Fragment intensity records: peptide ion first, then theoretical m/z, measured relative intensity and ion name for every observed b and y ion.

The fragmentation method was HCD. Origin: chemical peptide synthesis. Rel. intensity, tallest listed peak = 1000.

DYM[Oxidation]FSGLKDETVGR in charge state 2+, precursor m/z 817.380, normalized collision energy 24
    759.87(1000) (y13^2+)
    678.33(560) (y12^2+)
    974.53(390) (y9)
    1061.56(390) (y10)
    804.42(350) (y7)
    1208.63(330) (y11)
    426.13(320) (b3)
    561.30(300) (y5)
    676.33(280) (y6)
    604.82(200) (y11^2+)
    432.26(140) (y4)
    830.34(140) (b7)
    1073.46(120) (b9)
    232.14(110) (y2)
    573.20(90) (b4)
    660.23(90) (b5)
    279.10(80) (b2)
    917.51(80) (y8)
    175.12(70) (y1)
    531.28(70) (y10^2+)
    1202.50(60) (b10)
    717.25(50) (b6)
    1402.62(40) (b12)
    331.21(30) (y3)
    1303.55(30) (b11)
    1355.66(30) (y12)
    1459.64(20) (b13)
    487.77(10) (y9^2+)

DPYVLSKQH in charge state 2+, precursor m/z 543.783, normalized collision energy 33
    612.35(1000) (y5)
    376.15(970) (b3)
    156.08(590) (y1)
    711.41(550) (y6)
    213.09(520) (b2)
    486.27(520) (y8^2+)
    499.26(520) (y4)
    475.22(300) (b4)
    874.48(260) (y7)
    284.14(200) (y2)
    412.23(170) (y3)
    437.74(100) (y7^2+)
    588.30(80) (b5)
    356.21(40) (y6^2+)
    931.49(40) (b8)
    306.68(30) (y5^2+)
    675.33(20) (b6)
    803.43(10) (b7)

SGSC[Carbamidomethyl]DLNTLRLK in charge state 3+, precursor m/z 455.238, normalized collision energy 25
    610.33(1000) (y10^2+)
    638.84(690) (y11^2+)
    566.81(500) (y9^2+)
    145.06(270) (b2)
    486.80(240) (y8^2+)
    429.28(140) (y7^2+)
    630.43(120) (y5)
    744.47(110) (y6)
    529.38(90) (y4)
    507.15(70) (b5)
    232.09(60) (b3)
    416.30(50) (y3)
    857.56(50) (y7)
    147.11(40) (y1)
    315.72(40) (y5^2+)
    372.74(40) (y6^2+)
    972.58(40) (y8)
    260.20(20) (y2)
    620.23(20) (b6)

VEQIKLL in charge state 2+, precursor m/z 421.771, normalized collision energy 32
    229.12(1000) (b2)
    373.28(970) (y3)
    357.18(500) (b3)
    743.47(460) (y6)
    486.36(340) (y4)
    614.42(340) (y5)
    132.10(300) (y1)
    245.19(250) (y2)

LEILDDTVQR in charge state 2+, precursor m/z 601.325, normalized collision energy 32
    243.13(1000) (b2)
    846.43(950) (y7)
    733.35(880) (y6)
    959.52(800) (y8)
    618.32(340) (y5)
    503.29(250) (y4)
    356.22(200) (b3)
    1088.56(130) (y9)
    175.12(90) (y1)
    303.18(50) (y2)
    402.25(40) (y3)
    480.26(20) (y8^2+)